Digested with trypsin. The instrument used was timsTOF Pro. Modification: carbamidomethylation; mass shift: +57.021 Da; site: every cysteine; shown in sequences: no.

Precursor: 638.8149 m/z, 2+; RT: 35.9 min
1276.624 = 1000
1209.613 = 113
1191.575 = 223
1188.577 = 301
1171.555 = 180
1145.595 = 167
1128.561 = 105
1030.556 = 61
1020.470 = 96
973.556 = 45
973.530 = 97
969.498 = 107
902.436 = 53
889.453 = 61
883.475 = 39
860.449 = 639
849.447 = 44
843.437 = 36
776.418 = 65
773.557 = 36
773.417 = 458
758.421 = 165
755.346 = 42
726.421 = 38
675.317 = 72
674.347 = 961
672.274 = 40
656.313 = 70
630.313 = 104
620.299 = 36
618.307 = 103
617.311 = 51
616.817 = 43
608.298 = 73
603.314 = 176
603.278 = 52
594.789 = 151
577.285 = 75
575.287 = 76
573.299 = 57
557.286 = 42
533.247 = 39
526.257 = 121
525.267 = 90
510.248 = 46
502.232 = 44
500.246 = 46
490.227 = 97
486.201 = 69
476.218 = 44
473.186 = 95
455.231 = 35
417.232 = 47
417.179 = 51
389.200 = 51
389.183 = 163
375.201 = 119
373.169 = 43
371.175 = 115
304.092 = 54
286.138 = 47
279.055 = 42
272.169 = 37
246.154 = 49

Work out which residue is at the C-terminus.
Arginine, written R.

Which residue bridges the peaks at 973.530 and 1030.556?
The residue matching the gap of 57.026 is glycine (G), residue mass 57.021.

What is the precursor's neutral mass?
From (m/z − 1.00728) × 2 we get 1275.615 Da.

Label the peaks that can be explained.
m/z 246.154: y2
m/z 375.201: y3
m/z 490.227: y4
m/z 603.314: y5
m/z 674.347: y6
m/z 773.417: y7
m/z 860.449: y8
m/z 973.530: y9
m/z 1030.556: y10
m/z 1145.595: y11
m/z 573.299: y11++
m/z 304.092: b3
m/z 417.179: b4
m/z 603.278: b6
m/z 902.436: b9
m/z 843.437: y8-NH3
m/z 1128.561: y11-NH3
m/z 486.201: b5-H2O
m/z 656.313: b7-H2O
m/z 575.287: a6
m/z 1276.624: parent
m/z 286.138: internal N(+0.98)GL
m/z 373.169: internal N(+0.98)GLS

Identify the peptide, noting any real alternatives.
MN(+0.98)GLSVALDEAR
Estimated confidence: firm
Other candidates: none

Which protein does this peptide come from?
Triosephosphate isomerase (tpiA, Q9A733), residues 18 to 29.

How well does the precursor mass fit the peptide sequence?
Computed m/z 638.8137, giving +1.8 ppm error.

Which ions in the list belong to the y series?
y2, y3, y4, y5, y6, y7, y8, y9, y10 and y11.